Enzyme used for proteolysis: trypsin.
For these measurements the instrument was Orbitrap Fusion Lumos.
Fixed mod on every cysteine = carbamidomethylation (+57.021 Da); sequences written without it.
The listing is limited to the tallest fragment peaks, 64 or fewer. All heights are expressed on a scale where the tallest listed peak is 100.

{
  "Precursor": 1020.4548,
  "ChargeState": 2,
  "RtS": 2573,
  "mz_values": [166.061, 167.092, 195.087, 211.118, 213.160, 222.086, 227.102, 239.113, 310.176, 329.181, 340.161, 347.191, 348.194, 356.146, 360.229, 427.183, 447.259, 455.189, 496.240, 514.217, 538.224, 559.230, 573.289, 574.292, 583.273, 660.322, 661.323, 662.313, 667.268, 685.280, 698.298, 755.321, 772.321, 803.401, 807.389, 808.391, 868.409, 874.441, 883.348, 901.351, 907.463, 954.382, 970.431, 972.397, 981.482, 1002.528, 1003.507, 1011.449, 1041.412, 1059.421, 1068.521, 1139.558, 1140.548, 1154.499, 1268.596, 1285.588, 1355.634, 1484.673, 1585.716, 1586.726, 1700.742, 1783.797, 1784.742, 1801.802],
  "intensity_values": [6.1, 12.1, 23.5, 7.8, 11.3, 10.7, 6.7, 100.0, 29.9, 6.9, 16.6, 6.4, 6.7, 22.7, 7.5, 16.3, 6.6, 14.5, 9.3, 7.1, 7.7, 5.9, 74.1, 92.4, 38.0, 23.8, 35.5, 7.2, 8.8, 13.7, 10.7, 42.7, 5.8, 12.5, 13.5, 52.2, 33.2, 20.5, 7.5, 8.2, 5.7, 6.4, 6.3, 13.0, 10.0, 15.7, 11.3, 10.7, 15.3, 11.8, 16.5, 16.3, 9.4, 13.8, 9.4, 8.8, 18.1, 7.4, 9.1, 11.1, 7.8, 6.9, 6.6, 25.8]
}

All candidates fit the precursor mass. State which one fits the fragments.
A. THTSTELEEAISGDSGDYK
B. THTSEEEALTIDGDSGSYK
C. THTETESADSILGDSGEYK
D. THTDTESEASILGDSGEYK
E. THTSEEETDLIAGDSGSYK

THTDTESEASILGDSGEYK, labeled D. The b and y ion matches total 5 for A, 8 for B, 15 for C, 23 for D and 8 for E.

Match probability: 99%
Ions assigned: 310.176 y2; 496.240 y4; 583.273 y5; 698.298 y6; 755.321 y7; 868.409 y8; 981.482 y9; 1068.521 y10; 1139.558 y11; 1268.596 y12; 1355.634 y13; 1484.673 y14; 1585.716 y15; 1700.742 y16; 1801.802 y17; 239.113 b2; 340.161 b3; 455.189 b4; 685.280 b6; 901.351 b8; 972.397 b9; 1059.421 b10; 1285.588 b12; 1783.797 y17-H2O; 538.224 b5-H2O; 667.268 b6-H2O; 883.348 b8-H2O; 954.382 b9-H2O; 1041.412 b10-H2O; 1154.499 b11-H2O; 211.118 a2; 1011.449 precursor-H2O²⁺; 1586.726 y15+i